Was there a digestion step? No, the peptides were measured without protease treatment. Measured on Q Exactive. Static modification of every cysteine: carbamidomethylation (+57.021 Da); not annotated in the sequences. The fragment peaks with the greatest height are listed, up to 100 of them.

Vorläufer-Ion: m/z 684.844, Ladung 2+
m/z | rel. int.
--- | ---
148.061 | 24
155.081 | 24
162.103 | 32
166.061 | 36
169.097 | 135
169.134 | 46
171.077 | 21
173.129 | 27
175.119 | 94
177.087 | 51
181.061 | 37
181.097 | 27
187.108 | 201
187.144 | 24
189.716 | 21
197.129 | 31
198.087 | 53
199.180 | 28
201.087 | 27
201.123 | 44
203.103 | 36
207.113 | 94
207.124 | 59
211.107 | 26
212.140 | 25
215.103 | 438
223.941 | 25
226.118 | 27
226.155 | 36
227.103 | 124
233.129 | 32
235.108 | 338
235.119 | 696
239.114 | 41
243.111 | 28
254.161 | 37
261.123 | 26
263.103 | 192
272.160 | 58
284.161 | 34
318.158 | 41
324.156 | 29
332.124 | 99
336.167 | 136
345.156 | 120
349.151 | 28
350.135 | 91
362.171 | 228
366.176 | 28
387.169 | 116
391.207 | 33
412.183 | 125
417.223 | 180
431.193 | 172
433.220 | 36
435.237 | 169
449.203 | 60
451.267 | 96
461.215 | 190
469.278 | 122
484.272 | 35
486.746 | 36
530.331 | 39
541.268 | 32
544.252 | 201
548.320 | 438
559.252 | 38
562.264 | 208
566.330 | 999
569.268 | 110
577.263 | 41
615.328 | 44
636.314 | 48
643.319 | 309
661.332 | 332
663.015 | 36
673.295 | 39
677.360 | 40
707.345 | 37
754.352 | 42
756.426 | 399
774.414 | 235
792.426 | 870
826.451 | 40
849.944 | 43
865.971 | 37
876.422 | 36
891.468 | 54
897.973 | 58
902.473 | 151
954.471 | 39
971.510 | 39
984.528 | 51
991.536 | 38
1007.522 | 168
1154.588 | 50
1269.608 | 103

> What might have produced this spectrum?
{"VDFSQPEPHTVL": "99%"}

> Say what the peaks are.
173.129 [int. TV-CO], 187.108 [a2], 201.123 [int. TV], 207.113 [int. FS-CO], 207.124 [int. PH-CO], 215.103 [b2], 226.118 [int. QP], 227.103 [int. PE], 235.108 [int. FS], 235.119 [int. PH], 239.114 [int. HT], 263.103 [int. DF], 318.158 [int. PHT-H2O], 324.156 [int. PEP], 332.124 [int. DFS-H2O], 336.167 [int. PHT], 350.135 [int. DFS], 362.171 [b3], 431.193 [b4-H2O], 435.237 [int. PHTV], 449.203 [b4], 451.267 [y4-H2O], 461.215 [int. PEPH], 469.278 [y4], 548.320 [y5-H2O], 559.252 [b5-H2O], 562.264 [int. PEPHT], 566.330 [y5], 577.263 [b5], 661.332 [int. PEPHTV], 677.360 [y6-H2O], 774.414 [y7-H2O], 792.426 [y7], 902.473 [y8-H2O], 1007.522 [y9], 1154.588 [y10], 1269.608 [y11]

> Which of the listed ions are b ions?
b2, b3, b4 and b5.

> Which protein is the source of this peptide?
Semaphorin-7A (Sema7a, Q9QUR8, Mus musculus), residues 64 to 75.

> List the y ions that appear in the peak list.
y4, y5, y7, y9, y10 and y11.